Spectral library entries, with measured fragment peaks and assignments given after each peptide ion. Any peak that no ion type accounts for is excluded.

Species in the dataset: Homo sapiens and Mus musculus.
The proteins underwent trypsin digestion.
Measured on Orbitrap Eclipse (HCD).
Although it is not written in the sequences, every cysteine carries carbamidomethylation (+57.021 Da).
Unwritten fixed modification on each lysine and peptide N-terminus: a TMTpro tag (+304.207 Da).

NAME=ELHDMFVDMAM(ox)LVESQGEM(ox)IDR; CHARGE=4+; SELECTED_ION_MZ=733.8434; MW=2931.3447
#ProductMz|intensity|ion
120.081|2|immonium F
175.119|8|y1
342.704|5|b3++
400.217|30|b4++
403.229|3|y3
465.737|24|b5++
486.265|3|y4-CH4SO
539.271|21|b6++
547.341|3|b2
588.806|10|b7++
615.307|2|y5-CH4SO
646.319|100|b8++
672.330|10|y6-CH4SO
684.401|4|b3
711.838|14|b9++
736.330|6|y6
747.358|18|b10++
799.425|6|b4
820.878|5|b11++
821.374|7|y14++
887.420|13|y8-CH4SO
930.468|3|b5
951.416|7|y8
1016.463|20|y9-CH4SO
1077.532|3|b6
1080.461|7|y9
1115.532|3|y10-CH4SO
1176.599|5|b7
1228.620|3|y11-CH4SO
END
Probability correct: 98%